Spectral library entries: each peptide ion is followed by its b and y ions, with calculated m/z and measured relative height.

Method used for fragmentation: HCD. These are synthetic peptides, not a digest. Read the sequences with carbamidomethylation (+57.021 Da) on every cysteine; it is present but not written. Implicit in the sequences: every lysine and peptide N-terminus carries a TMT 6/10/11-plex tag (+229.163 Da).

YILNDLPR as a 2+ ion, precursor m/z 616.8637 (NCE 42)
175.12;51 "y1"
272.17;36 "y2"
385.26;100 "y3"
393.23;53 "b1"
500.28;4 "y4"
506.32;42 "b2"
614.33;5 "y5"
619.40;21 "b3"
727.41;9 "y6"
733.44;16 "b4"
840.49;14 "y7"
848.47;83 "b5"
961.56;3 "b6"

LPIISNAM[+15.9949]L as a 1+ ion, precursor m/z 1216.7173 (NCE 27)
279.14;4 "y2"
343.25;66 "b1"
350.17;2 "y3"
440.31;6 "b2"
464.22;2 "y4"
551.25;8 "y5"
553.39;52 "b3"
664.33;7 "y6"
666.48;100 "b4"
753.51;37 "b5"
867.55;37 "b6"
874.47;78 "y8"
938.59;56 "b7"
1085.62;23 "b8"

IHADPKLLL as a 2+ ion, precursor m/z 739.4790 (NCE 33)
343.25;38 "b1"
480.31;17 "b2"
551.35;10 "b3"
560.85;13 "b6^2+"
568.36;15 "y8^2+"
617.39;26 "b7^2+"
666.38;98 "b4"
673.93;37 "b8^2+"
715.53;2 "y4"
812.58;100 "y5"
927.61;10 "y6"
998.64;10 "y7"
1135.70;22 "y8"

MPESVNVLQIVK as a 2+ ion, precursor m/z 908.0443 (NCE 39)
361.21;100 "b1"
376.28;69 "y1"
458.26;3 "b2"
475.34;43 "y2"
587.31;18 "b3"
588.43;27 "y3"
674.34;21 "b4"
716.49;26 "y4"
727.94;2 "y11^2+"
773.41;15 "b5"
829.57;26 "y5"
887.45;31 "b6"
928.64;7 "y6"
986.52;20 "b7"
1042.68;11 "y7"
1099.60;14 "b8"
1141.75;3 "y8"
1227.66;13 "b9"
1340.74;5 "b10"
1357.83;2 "y10"
1439.81;3 "b11"
1454.88;17 "y11"

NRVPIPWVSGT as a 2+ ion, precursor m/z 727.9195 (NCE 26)
120.07;1 "y1"
177.09;3 "y2"
264.12;3 "y3"
344.21;2 "b1"
363.19;3 "y4"
405.26;8 "b5^2+"
453.79;9 "b6^2+"
500.31;4 "b2"
546.83;34 "b7^2+"
596.36;100 "b8^2+"
599.38;10 "b3"
639.88;50 "b9^2+"
646.32;40 "y6"
668.39;32 "b10^2+"
696.44;2 "b4"
809.52;56 "b5"
856.46;7 "y8"
955.52;3 "y9"
1092.65;14 "b7"
1111.63;2 "y10"
1191.72;11 "b8"

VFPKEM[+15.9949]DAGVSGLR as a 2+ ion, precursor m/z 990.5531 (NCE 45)
175.12;38 "y1"
288.20;5 "y2"
329.24;71 "b1"
345.22;19 "y3"
432.26;9 "y4"
476.31;31 "b2"
531.32;4 "y5"
573.36;2 "b3"
588.35;7 "y6"
659.38;100 "y7"
774.41;11 "y8"
930.62;3 "b4"
1059.66;3 "b5"

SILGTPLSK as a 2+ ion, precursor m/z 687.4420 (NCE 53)
317.20;100 "b1"
376.28;11 "y1"
430.29;35 "b2"
463.31;17 "y2"
543.37;16 "b3"
576.39;3 "y3"
600.39;16 "b4"
673.44;16 "y4"
701.44;3 "b5"

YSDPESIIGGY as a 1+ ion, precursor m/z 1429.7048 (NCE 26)
393.23;5 "b1"
409.21;1 "y4"
480.27;4 "b2"
595.29;100 "b3"
692.35;1 "b4"
821.39;16 "b5"
835.42;12 "y8"
908.42;18 "b6"
1021.50;42 "b7"
1037.48;2 "y10"
1134.59;58 "b8"
1191.61;17 "b9"
1248.63;13 "b10"

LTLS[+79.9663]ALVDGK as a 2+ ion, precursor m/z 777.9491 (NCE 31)
343.25;35 "b1"
376.28;16 "y1"
433.30;100 "y2"
444.30;25 "b2"
548.32;23 "y3"
557.39;18 "b3"
647.39;18 "y4"
760.48;12 "y5"
831.51;20 "y6"
908.51;4 "b6"
998.51;3 "y7"
1007.57;3 "b7"
1122.60;7 "b8"
1212.64;3 "y9"